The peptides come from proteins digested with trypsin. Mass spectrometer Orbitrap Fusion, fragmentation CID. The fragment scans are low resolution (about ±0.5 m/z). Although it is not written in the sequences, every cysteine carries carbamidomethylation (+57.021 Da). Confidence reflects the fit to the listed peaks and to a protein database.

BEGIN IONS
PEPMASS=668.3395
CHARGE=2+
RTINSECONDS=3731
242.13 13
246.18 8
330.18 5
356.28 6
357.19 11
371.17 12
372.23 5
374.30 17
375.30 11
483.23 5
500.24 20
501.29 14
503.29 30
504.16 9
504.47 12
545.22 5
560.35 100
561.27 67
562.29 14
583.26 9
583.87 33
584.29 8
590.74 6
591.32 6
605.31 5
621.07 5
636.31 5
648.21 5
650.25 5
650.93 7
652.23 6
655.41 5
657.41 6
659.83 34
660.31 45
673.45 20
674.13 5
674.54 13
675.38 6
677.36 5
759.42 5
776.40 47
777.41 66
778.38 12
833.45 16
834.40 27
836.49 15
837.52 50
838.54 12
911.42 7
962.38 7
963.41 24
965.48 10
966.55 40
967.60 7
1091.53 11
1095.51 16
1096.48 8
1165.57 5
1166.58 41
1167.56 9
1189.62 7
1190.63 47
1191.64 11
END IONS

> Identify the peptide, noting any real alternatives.
1. AVAEEYLGEQVK	high, 99%

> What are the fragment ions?
246.18 (y2) | 374.30 (y3) | 503.29 (y4) | 560.35 (y5) | 673.45 (y6) | 836.49 (y7) | 965.48 (y8) | 1165.57 (y10) | 583.26 (y10++) | 242.13 (b3) | 371.17 (b4) | 500.24 (b5) | 776.40 (b7) | 833.45 (b8) | 962.38 (b9) | 1189.62 (b11) | 356.28 (y3-H2O) | 357.19 (y3-NH3) | 655.41 (y6-H2O) | 759.42 (b7-NH3) | 659.83 (parent-H2O++) | 660.31 (parent-NH3++) | 504.16 (y4 13C)

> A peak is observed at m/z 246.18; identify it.
The peak at m/z 246.18 belongs to y2, i.e. the last 2 residues (VK), charge 1+.

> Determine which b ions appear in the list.
b3, b4, b5, b7, b8, b9 and b11.

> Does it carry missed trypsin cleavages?
Missed cleavages: none.

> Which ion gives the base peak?
It is y5 at m/z 560.35: the last 5 residues (GEQVK), charge 1+.